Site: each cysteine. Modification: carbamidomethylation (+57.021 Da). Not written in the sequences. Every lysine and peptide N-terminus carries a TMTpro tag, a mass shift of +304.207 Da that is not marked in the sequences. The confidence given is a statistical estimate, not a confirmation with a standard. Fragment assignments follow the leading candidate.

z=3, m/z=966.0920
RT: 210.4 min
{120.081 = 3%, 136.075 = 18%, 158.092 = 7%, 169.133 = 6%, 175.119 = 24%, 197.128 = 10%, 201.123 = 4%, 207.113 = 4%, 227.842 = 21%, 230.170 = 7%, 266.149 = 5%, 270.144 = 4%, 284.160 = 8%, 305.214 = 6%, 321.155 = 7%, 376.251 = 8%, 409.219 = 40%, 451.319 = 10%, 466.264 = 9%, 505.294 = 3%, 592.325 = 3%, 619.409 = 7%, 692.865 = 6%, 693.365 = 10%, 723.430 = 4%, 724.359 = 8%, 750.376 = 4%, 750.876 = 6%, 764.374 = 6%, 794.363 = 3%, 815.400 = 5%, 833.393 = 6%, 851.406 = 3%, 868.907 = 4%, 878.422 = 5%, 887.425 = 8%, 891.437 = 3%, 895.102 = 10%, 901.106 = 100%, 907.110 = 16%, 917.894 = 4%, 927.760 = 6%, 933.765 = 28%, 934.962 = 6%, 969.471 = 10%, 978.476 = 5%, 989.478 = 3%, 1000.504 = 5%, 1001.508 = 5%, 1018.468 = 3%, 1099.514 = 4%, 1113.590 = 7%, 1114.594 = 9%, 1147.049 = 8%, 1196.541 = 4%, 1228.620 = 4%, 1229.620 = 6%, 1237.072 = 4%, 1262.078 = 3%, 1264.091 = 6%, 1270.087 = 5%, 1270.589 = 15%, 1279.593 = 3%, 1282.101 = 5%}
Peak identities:
ion	m/z
y1 +R	175.119
y3 +AY	409.219
y6 +SID	724.359
y7 +Y	887.425
y8 +L	1000.504
y9 +L	1113.590
y10 +D	1228.620
y11(2+) +R	692.865
y12(2+) +D	750.376
b1 +A	376.251
b2 +E	505.294
b3 +S	592.325
b5 +GD	764.374
y1-NH3	158.092
y2-NH3	321.155
y15-H2O(2+)	917.894
b6-H3PO4	833.393
imm. Y	136.075
whole tag	305.214
y12(2+) isotope	750.876
y8 isotope	1001.508
y9 isotope	1114.594
y10 isotope	1229.620
Call: AESGDS[Phospho]LGS[Phospho]EDRDLLYSIDAYR - high
Molecular formula: C110[13C]7H185N29[15N]2O50P2
Calculated mass: 2895.2537 Da
Precursor mass error: +0.2 ppm
Backbone bonds with an ion: 13 of 21
Protein: Anillin (ANLN, Q9NQW6)

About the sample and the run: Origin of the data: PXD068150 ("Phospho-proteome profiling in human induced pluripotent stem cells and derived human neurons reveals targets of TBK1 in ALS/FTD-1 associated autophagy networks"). Species sampled: Homo sapiens. The sample: method: TMTpro 18-plex, Orbitrap HCD MS2. Proteins were digested with trypsin. Dissociation method: HCD.